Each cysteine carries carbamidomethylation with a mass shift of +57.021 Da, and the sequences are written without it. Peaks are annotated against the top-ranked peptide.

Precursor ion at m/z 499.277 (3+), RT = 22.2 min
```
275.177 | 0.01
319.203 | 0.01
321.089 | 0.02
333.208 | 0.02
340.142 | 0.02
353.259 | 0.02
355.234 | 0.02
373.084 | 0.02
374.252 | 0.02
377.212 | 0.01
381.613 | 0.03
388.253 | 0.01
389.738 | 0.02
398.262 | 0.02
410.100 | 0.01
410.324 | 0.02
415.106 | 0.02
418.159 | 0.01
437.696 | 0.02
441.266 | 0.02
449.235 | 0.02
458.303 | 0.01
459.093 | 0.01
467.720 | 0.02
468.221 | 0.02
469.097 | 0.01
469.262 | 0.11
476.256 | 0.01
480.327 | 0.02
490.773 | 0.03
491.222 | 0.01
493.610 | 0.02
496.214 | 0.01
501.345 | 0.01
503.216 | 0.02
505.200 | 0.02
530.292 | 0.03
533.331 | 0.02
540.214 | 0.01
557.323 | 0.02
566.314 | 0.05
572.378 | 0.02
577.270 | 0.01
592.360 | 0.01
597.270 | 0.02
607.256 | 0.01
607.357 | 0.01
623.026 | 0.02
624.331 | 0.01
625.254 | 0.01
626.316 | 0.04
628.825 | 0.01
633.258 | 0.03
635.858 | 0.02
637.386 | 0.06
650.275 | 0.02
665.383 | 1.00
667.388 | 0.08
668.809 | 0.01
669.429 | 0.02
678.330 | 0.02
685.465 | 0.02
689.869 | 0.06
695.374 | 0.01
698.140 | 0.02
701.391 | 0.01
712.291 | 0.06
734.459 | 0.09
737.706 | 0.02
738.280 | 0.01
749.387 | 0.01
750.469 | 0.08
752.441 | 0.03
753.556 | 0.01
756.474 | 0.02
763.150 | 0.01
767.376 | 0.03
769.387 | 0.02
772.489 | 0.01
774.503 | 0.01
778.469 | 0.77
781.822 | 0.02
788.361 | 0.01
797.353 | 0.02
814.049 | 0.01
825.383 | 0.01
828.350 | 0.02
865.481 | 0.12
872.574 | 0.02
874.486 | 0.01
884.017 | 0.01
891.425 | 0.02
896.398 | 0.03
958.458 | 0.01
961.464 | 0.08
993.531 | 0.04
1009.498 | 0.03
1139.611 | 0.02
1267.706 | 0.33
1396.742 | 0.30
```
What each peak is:
ion	m/z
y3	388.253
y4	501.345
y5	572.378
y6	685.465
y7	772.489
y10(2+)	533.331
y12	1267.706
y13	1396.742
b6	625.254
y13-18(2+)	689.869
b6-18	607.256
Candidate: VESDGHVSLALIQK
Estimated probability: 99%
Alternative assignments: n/a
Calculated mass: 1494.8042 Da | Explained intensity: 17% | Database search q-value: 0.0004 | Order taken from the database: S3-D4, G5-H6, I12-K14

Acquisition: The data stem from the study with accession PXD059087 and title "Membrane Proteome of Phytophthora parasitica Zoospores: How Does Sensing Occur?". Sample species: Phytophthora nicotianae. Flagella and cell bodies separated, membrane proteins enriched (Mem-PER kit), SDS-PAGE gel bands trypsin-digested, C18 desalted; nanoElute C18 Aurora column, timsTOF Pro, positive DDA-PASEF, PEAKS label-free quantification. The sample: material: zoospore flagella membrane fraction; time: zoospore stage; medium: V8 liquid medium, then 2% water agar for 7 days, zoospores released in water; extract: membrane-enriched (Mem-PER), SDS-PAGE gel band in-gel tryptic digest. The proteins underwent trypsin digestion. Instrument of acquisition: timsTOF Pro.